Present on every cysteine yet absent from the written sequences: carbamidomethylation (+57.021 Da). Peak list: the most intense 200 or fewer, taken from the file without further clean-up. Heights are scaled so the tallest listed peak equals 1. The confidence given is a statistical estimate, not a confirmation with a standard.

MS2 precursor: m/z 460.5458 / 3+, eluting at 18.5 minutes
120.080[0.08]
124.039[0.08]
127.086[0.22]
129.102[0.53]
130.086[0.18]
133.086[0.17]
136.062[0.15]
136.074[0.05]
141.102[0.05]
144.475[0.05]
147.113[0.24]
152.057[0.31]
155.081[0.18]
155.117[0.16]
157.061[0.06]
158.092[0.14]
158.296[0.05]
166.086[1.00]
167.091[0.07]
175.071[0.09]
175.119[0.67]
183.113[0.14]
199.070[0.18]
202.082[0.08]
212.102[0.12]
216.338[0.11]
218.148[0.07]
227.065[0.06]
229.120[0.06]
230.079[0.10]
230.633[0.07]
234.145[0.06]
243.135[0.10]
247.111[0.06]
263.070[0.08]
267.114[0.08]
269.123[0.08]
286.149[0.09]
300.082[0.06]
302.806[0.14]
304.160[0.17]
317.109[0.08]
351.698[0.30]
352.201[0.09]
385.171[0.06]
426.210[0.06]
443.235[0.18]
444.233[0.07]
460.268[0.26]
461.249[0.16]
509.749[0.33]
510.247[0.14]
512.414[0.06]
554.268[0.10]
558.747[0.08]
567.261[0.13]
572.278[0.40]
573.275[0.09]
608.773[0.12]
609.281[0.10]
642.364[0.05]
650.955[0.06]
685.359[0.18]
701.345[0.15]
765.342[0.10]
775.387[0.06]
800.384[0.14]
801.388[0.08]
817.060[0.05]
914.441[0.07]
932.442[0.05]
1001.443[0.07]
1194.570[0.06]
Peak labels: y(1) at 175.12, y(2) at 304.16, y(3)^2+ at 230.63, y(5)^2+ at 351.70, y(8)^2+ at 509.75, y(9)^2+ at 567.26, b(2) at 247.11, y(1)-NH3 at 158.09, y(2)-H2O at 286.15, y(3)-NH3 at 443.24, y(4)-NH3 at 572.28, y(5)-NH3 at 685.36, y(6)-NH3 at 800.38, y(7)-NH3 at 914.44, y(9)-NH3^2+ at 558.75, b(2)-CH4SO at 183.11, b(4)-CH4SO at 385.17, int. DSN at 317.11, y(5)^2+ M+1 at 352.20, y(8)^2+ M+1 at 510.25, y(6)-NH3 M+1 at 801.39
Best match: VM(ox)DSNDLERER
Confidence in the match: 99%
Modified residues: oxidation on M2
Chemical formula: C53H90N18O23S
Bond coverage: 6 of 10
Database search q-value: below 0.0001
Protein's organism: Proteus mirabilis
Observed mass: 1378.616 Da
Residues whose order the peaks leave open: V1-M2, S4-D6, L7-E8

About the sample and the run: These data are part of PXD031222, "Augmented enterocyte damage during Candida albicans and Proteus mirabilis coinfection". Species listed for the study: Candida albicans and Proteus mirabilis HI4320. Sample details: strain: HI4320; medium: KBM cell culture medium; treatment: none (unconditioned medium); time: 5 h. Proteins were subjected to digestion with trypsin. Mass spectrometer: Q Exactive HF.